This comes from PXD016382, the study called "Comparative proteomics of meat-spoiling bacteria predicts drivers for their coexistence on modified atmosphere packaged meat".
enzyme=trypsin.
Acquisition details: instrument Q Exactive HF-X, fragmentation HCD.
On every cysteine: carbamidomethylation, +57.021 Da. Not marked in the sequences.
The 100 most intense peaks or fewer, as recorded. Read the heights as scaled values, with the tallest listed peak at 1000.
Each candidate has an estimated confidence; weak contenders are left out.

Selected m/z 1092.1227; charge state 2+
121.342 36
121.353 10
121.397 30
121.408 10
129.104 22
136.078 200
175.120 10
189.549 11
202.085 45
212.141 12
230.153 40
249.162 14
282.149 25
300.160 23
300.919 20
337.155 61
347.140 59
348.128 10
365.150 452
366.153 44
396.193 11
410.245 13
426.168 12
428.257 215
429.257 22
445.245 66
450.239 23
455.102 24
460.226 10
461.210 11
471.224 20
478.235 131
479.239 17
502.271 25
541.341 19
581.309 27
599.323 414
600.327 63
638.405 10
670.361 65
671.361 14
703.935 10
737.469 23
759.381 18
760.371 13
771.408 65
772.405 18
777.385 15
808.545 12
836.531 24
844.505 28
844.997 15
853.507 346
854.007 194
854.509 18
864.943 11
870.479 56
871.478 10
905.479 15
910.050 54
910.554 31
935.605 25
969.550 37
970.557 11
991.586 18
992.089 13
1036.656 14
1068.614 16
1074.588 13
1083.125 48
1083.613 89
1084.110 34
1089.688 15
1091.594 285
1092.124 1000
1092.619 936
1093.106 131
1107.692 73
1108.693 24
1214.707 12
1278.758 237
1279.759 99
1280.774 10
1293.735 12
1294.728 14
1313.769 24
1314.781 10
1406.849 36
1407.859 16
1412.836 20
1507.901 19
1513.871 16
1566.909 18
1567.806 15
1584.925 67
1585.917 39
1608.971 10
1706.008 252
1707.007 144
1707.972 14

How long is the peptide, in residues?
A total of 22 residues.

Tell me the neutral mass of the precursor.
From (m/z − 1.00728) × 2 we get 2182.231 Da.

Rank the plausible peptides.
NSYIPTTKPIVVVTAPGPGSGK
Estimated probability: 0.99

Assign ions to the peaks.
129.104 y1-H2O, 136.078 Imm-Y, 202.085 b2, 212.141 TK-H2O internal, 230.153 TK internal, 282.149 PTT-H2O internal, 300.160 PTT internal, 337.155 a3, 347.140 b3-H2O, 348.128 b3-NH3, 365.150 b3, 366.153 b3 isotope, 396.193 PGPGS internal, 428.257 PTTK internal, 429.257 PTTK internal isotope, 445.245 y5, 450.239 a4, 460.226 b4-H2O, 461.210 b4-NH3, 478.235 b4, 479.239 b4 isotope, 502.271 y6, 581.309 y7-H2O, 599.323 y7, 600.327 y7 isotope, 670.361 y8, 671.361 y8 isotope, 703.935 y15 2+, 759.381 b7-H2O, 771.408 y9, 772.405 y9 isotope, 777.385 b7, 844.505 y18-H2O 2+, 853.507 y18 2+, 854.007 y18 2+ isotope, 854.509 y18 2+ 2nd isotope, 870.479 y10, 871.478 y10 isotope, 905.479 b8, 910.050 y19 2+, 910.554 y19 2+ isotope, 969.550 y11, 970.557 y11 isotope, 991.586 y20 2+, 992.089 y20 2+ isotope, 1068.614 y12, 1083.125 prec-H2O 2+, 1083.613 prec-NH3 2+, 1084.110 prec-NH3 2+ isotope, 1092.124 prec 2+, 1092.619 prec 2+ isotope, 1278.758 y14, 1279.759 y14 isotope, 1313.769 b12, 1314.781 b12 isotope, 1406.849 y15, 1407.859 y15 isotope, 1412.836 b13, 1507.901 y16, 1513.871 b14, 1566.909 b15-H2O, 1584.925 b15, 1585.917 b15 isotope, 1706.008 y18, 1707.007 y18 isotope

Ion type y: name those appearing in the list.
y5, y6, y7, y8, y9, y10, y11, y12, y14, y15, y16, y18, y19 and y20.

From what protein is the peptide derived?
DUF1846 domain-containing protein (RAK27_14905, A0AAW9JT05, Carnobacterium maltaromaticum), residues 161 to 182.

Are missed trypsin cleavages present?
Zero missed sites.